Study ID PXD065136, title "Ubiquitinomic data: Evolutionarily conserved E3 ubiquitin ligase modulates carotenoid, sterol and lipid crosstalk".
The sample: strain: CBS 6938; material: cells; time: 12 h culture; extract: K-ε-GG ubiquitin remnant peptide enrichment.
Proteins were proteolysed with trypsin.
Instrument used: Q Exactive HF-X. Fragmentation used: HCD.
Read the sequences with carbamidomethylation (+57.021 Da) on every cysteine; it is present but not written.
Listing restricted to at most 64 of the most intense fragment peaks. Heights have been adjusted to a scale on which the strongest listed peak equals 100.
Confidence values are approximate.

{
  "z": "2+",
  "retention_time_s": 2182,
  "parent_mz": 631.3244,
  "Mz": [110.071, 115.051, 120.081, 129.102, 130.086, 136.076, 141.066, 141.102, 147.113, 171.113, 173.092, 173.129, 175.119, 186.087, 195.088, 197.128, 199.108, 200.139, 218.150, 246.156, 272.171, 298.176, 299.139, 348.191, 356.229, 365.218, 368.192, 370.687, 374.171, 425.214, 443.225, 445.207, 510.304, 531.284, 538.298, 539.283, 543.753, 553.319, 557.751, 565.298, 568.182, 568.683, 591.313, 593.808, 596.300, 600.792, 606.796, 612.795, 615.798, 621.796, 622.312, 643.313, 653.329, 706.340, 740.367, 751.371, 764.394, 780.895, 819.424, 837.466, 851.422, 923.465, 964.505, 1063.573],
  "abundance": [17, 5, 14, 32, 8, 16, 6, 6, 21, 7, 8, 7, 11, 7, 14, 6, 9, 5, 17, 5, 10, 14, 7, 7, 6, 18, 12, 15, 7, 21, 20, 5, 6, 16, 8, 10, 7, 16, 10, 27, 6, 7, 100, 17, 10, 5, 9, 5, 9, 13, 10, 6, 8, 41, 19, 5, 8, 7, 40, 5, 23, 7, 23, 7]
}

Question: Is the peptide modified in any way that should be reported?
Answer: Yes, modified as follows: a diglycine remnant of ubiquitin on K3.

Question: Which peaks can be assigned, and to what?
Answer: Imm-F (120.081), y1-H2O (129.102), y1-NH3 (130.086), y1 (147.113), a2 (173.092), y2-H2O (200.139), y2 (218.150), y3-NH3 (348.191), internal-K(gg)L (356.229), y3 (365.218), internal-PEF (374.171), b3-H2O (425.214), b3 (443.225), internal-PEFA (445.207), y8^2 (531.284), b4-H2O (538.298), b4-NH3 (539.283), y5 (591.313), prec-H2O^2 (622.312), b5-H2O (653.329), y6 (706.340), y7 (819.424)

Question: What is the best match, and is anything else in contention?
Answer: EAK(gg)LDPEFAK (99%)

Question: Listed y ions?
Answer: y1, y2, y3, y5, y6, y7 and y8.